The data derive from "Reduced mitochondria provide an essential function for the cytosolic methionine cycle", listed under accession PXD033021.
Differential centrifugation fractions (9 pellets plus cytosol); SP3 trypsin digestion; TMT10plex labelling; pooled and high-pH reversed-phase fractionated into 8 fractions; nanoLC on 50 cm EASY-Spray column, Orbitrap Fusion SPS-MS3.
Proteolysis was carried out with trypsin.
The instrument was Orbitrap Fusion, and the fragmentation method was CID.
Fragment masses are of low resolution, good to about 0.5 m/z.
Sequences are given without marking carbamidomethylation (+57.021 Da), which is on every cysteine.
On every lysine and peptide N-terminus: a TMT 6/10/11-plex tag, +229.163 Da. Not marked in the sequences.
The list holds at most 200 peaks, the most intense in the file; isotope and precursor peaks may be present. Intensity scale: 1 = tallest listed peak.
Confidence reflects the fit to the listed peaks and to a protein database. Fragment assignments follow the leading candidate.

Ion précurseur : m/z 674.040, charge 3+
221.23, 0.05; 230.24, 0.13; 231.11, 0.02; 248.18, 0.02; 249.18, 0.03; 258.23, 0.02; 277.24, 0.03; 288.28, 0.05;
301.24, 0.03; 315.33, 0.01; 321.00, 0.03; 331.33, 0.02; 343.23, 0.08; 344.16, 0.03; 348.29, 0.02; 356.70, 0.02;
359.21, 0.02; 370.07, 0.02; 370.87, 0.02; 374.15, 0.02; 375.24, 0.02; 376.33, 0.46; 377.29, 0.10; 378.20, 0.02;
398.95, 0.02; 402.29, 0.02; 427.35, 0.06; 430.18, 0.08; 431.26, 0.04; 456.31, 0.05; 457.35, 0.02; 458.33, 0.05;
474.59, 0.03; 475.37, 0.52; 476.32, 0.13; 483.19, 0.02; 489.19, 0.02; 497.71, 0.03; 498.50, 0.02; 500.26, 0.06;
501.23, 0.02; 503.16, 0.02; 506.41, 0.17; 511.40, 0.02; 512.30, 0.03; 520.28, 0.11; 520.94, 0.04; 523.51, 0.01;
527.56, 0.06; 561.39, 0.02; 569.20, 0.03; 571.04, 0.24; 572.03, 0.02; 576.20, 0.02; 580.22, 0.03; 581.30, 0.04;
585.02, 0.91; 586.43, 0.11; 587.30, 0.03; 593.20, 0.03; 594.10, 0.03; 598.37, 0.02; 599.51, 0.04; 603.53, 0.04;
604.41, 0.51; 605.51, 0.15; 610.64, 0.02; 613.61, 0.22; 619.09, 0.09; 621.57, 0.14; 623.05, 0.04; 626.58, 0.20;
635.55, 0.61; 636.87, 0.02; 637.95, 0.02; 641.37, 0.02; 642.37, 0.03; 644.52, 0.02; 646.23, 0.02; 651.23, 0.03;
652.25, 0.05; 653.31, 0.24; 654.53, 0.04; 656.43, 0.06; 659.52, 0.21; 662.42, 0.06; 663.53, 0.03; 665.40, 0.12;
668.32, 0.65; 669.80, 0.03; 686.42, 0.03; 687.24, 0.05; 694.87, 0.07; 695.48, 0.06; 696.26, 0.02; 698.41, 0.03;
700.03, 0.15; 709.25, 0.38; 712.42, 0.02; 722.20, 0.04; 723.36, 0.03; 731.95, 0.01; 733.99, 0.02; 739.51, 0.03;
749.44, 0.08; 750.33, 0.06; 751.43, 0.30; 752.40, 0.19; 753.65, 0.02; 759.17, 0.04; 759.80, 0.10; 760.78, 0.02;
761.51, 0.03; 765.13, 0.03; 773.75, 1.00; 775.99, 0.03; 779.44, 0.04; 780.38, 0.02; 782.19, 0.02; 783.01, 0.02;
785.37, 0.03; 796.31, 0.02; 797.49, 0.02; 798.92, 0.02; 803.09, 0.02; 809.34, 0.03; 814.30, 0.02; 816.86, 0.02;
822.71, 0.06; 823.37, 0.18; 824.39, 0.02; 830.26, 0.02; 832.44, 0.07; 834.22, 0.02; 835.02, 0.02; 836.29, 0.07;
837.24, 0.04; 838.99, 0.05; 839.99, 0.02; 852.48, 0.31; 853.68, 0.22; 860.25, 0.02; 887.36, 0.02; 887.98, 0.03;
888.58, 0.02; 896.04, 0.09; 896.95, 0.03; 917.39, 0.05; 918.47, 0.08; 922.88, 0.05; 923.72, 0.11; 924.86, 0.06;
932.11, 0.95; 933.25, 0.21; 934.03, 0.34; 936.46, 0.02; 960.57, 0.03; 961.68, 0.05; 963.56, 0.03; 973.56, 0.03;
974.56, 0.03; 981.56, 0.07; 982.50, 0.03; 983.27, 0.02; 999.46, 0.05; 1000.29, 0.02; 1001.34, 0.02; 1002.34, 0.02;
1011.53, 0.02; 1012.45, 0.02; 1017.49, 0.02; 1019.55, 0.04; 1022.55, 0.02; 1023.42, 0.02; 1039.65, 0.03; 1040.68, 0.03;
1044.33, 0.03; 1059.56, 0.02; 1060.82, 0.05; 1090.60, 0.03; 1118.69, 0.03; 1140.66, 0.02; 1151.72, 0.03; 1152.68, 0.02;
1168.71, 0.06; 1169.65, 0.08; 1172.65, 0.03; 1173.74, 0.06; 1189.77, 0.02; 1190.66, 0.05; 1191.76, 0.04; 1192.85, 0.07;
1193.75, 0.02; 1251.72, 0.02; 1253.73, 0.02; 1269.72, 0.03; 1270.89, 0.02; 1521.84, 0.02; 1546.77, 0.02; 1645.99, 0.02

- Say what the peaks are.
  376.33 -> y1 +K, 475.37 -> y2 +V, 604.41 -> y3 +E, 751.43 -> y4 +F, 852.48 -> y5 +T, 981.56 -> y6 +E, 838.99 -> y13++, 500.26 -> b2 +NR, 739.51 -> b5 +PAA, 1039.65 -> b8 +GGW, 520.28 -> b8++, 1168.71 -> b9 +E, 585.02 -> b9++, 1269.72 -> b10 +T, 635.55 -> b10++, 709.25 -> b11++ +F, 773.75 -> b12++ +E, 823.37 -> b13++ +V, 458.33 -> y2-NH3, 586.43 -> y3-H2O, 963.56 -> y6-H2O, 779.44 -> b6-NH3, 626.58 -> b10-H2O++, 700.03 -> b11-H2O++, 377.29 -> y1 13C, 476.32 -> y2 13C, 501.23 -> b2 13C, 587.30 -> y3-H2O 13C, 605.51 -> y3 13C, 780.38 -> b6-NH3 13C, 982.50 -> y6 13C, 1040.68 -> b8 13C, 1270.89 -> b10 13C

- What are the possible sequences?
  NRPAAGGWETFEVK (0.99)

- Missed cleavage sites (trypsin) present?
  No missed sites.

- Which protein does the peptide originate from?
  Fascin-like domain-containing protein (PAPYR_8497, A0ABQ8UF56), residues 479 to 492.

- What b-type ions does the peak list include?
  b2, b5, b8, b9, b10, b11, b12 and b13.

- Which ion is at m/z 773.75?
  m/z 773.75 is due to b12++, that is, the first 12 residues (NRPAAGGWETFE), charge 2+.